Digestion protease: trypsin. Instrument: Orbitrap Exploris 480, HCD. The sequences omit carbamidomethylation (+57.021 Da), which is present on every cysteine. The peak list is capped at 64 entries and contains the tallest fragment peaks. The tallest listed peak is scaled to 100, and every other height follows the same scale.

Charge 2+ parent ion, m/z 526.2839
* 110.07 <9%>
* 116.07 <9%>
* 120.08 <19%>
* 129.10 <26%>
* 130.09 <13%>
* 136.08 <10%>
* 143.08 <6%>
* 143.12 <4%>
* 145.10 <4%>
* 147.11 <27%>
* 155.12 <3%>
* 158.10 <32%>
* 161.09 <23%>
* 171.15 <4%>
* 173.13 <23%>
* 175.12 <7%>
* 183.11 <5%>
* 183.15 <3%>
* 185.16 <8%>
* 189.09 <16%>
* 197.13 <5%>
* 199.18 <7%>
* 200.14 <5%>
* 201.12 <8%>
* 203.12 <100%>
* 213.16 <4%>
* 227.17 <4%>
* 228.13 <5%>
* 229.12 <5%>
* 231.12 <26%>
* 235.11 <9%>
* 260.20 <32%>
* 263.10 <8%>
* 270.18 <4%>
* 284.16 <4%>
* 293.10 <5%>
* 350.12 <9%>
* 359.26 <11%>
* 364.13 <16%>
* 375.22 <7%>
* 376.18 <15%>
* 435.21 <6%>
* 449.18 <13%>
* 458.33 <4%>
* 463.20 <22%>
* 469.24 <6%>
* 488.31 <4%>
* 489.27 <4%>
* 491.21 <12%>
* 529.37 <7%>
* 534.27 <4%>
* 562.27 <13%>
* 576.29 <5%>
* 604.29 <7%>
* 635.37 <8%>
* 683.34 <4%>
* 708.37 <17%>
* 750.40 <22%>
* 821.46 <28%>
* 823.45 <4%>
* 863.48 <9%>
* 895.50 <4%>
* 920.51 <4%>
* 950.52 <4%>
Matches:
#1 TSIDFLDIK: high, 99%
Chemical formula: C48H78N10O16; Theoretical neutral mass: 1050.5597 Da; Precursor error: -6.2 ppm; Intensity explained: 33%; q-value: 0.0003
Explained peaks:
* 110.07 <9%> "?"
* 116.07 <9%> "?"
* 120.08 <19%> "immonium F"
* 129.10 <26%> "y1-H2O+"
* 130.09 <13%> "y1-NH3+"
* 136.08 <10%> "?"
* 143.08 <6%> "?"
* 143.12 <4%> "?"
* 145.10 <4%> "?"
* 147.11 <27%> "y1+"
* 155.12 <3%> "?"
* 158.10 <32%> "?"
* 161.09 <23%> "a2+"
* 171.15 <4%> "?"
* 173.13 <23%> "?"
* 175.12 <7%> "?"
* 183.11 <5%> "?"
* 183.15 <3%> "?"
* 185.16 <8%> "?"
* 189.09 <16%> "b2+"
* 197.13 <5%> "?"
* 199.18 <7%> "?"
* 200.14 <5%> "?"
* 201.12 <8%> "?"
* 203.12 <100%> "?"
* 213.16 <4%> "?"
* 227.17 <4%> "?"
* 228.13 <5%> "?"
* 229.12 <5%> "?"
* 231.12 <26%> "?"
* 235.11 <9%> "?"
* 260.20 <32%> "y2+"
* 263.10 <8%> "?"
* 270.18 <4%> "?"
* 284.16 <4%> "b3-H2O+"
* 293.10 <5%> "?"
* 350.12 <9%> "?"
* 359.26 <11%> "?"
* 364.13 <16%> "?"
* 375.22 <7%> "y3+"
* 376.18 <15%> "int. IDF"
* 435.21 <6%> "?"
* 449.18 <13%> "?"
* 458.33 <4%> "?"
* 463.20 <22%> "?"
* 469.24 <6%> "?"
* 488.31 <4%> "y4+"
* 489.27 <4%> "int. IDFL"
* 491.21 <12%> "int. DFLD"
* 529.37 <7%> "?"
* 534.27 <4%> "?"
* 562.27 <13%> "?"
* 576.29 <5%> "?"
* 604.29 <7%> "?"
* 635.37 <8%> "y5+"
* 683.34 <4%> "?"
* 708.37 <17%> "?"
* 750.40 <22%> "y6+"
* 821.46 <28%> "?"
* 823.45 <4%> "?"
* 863.48 <9%> "y7+"
* 895.50 <4%> "?"
* 920.51 <4%> "?"
* 950.52 <4%> "y8+"